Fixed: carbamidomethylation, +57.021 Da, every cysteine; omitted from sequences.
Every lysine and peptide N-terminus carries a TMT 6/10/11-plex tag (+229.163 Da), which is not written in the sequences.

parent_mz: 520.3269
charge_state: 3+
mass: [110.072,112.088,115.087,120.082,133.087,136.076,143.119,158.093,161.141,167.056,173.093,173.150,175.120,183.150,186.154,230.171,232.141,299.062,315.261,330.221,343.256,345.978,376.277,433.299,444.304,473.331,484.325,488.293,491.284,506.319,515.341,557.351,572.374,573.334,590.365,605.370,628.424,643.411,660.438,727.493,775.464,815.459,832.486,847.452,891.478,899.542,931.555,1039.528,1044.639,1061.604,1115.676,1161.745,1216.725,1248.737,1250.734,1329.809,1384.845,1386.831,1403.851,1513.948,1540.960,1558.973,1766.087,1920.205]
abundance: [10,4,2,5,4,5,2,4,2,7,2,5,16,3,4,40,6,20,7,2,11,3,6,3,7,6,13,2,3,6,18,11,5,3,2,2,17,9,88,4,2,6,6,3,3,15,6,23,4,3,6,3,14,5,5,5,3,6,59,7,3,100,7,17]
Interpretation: LTALVGDAGKR
Chance of being right: 0.99
Elemental formula: C63[13C]8H125N17[15N]2O19; Precursor error: -1.2 ppm; Bond coverage: 8 of 10; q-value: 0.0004; Neutral mass: 1557.959 Da; Stretches of unproven order: A8-K10
Identified fragments: 175.120: y1 +R | 660.438: y4 +AGK | 775.464: y5 +D | 832.486: y6 +G | 931.555: y7 +V | 1044.639: y8 +L | 1115.676: y9 +A | 1216.725: y10 +T | 343.256: b1 +L | 444.304: b2 +T | 515.341: b3 +A | 628.424: b4 +L | 727.493: b5 +V | 899.542: b7 +GD | 158.093: y1-NH3 | 572.374: y3-NH3 | 643.411: y4-NH3 | 815.459: y6-NH3 | 315.261: a1 | 1558.973: p | 112.088: immonium R-NH3 | 230.171: intact tag

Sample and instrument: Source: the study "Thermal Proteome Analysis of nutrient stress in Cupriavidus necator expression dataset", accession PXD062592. Species of origin: Cupriavidus necator H16. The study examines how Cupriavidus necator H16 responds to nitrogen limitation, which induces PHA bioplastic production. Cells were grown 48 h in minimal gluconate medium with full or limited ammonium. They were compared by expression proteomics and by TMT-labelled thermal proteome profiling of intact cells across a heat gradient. Recorded for this sample: strain: H16; material: cells. The digesting enzyme was trypsin. Instrument of acquisition: Q Exactive. Processing: isotope clusters collapsed and converted to charge 1; other peaks left as measured.